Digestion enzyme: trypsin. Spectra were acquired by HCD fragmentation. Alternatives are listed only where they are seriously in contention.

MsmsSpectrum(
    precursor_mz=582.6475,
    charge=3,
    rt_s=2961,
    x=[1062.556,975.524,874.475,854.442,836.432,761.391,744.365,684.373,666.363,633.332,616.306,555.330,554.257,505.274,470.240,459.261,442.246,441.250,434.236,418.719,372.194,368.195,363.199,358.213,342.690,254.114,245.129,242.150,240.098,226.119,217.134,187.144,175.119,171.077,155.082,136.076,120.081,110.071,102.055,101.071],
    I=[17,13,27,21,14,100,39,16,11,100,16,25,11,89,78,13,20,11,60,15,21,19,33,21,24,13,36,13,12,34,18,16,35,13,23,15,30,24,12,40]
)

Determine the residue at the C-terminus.
That is arginine (R).

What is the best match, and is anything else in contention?
PGAPFITSTLQQAASTR (near certain, 99%)

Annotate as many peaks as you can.
633.332  y6
761.391  y7
505.274  y5
470.240  b5
434.236  y4
101.071  Imm-Q
744.365  y7-NH3
245.129  int PF
175.119  y1
226.119  b3
363.199  y3
120.081  Imm-F
874.475  y8
155.082  b2
358.213  int PFI
854.442  b9-H2O
372.194  y7-H2O++
442.246  a5
217.134  int PF-CO
1062.556  y10
616.306  y6-NH3
684.373  b7
459.261  int PFIT
242.150  int LQ
975.524  y9
666.363  b7-H2O
441.250  int LQQA

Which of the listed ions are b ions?
b2, b3, b5 and b7.